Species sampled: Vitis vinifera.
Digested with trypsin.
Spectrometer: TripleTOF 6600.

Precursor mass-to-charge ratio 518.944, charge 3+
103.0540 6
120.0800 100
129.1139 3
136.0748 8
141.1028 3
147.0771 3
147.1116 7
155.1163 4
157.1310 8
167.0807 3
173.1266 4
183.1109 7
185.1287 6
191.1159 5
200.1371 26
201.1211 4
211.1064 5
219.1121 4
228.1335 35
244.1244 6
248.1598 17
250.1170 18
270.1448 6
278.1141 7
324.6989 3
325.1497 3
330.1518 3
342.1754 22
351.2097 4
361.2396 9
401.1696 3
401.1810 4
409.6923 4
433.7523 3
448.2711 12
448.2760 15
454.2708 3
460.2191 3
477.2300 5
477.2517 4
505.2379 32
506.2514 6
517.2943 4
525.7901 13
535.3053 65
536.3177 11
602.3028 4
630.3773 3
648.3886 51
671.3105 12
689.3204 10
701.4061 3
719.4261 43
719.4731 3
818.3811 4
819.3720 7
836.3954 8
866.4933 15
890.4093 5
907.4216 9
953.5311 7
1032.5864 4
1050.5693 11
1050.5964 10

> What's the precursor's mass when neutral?
(m/z − 1.00728) × 3 = 1553.810 Da.

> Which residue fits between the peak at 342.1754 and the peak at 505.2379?
The gap comes to 163.0625. The residue that fits is tyrosine (Y), residue mass 163.0633.

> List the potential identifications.
NLNYPSFALSSLTK
P(correct): 99%

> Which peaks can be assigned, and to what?
* 120.0800 = immonium F
* 136.0748 = immonium Y
* 147.1116 = y_1
* 157.1310 = int. AL-CO
* 173.1266 = int. LS-CO
* 183.1109 = int. LS-H2O
* 185.1287 = int. AL
* 191.1159 = int. FA-CO
* 200.1371 = a_2
* 201.1211 = int. LS
* 211.1064 = b_2-NH3
* 219.1121 = int. FA
* 228.1335 = b_2
* 248.1598 = y_2
* 250.1170 = int. NY-CO
* 278.1141 = int. NY
* 324.6989 = y_6^2
* 325.1497 = b_3-NH3
* 342.1754 = b_3
* 351.2097 = y_7-H2O^2
* 361.2396 = y_3
* 433.7523 = y_8^2
* 448.2760 = y_4
* 505.2379 = b_4
* 517.2943 = y_5-H2O
* 525.7901 = y_10^2
* 535.3053 = y_5
* 536.3177 = y_5+i
* 630.3773 = y_6-H2O
* 648.3886 = y_6
* 671.3105 = b_6-H2O
* 689.3204 = b_6
* 701.4061 = y_7-H2O
* 719.4261 = y_7
* 818.3811 = b_7-H2O
* 819.3720 = b_7-NH3
* 836.3954 = b_7
* 866.4933 = y_8
* 890.4093 = b_8-NH3
* 907.4216 = b_8
* 953.5311 = y_9
* 1032.5864 = y_10-H2O
* 1050.5964 = y_10

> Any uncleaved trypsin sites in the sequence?
None were missed.

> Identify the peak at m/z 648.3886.
m/z 648.3886, ion y_6, the last 6 residues (LSSLTK), charge 1+.

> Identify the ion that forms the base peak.
The ion immonium F gives the peak at m/z 120.0800; it corresponds to the immonium ion of phenylalanine.

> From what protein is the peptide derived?
Cucumisin (VIT_13s0019g02490, F6HNS9), residues 638 to 651 (other genes whose proteins hold it: 2).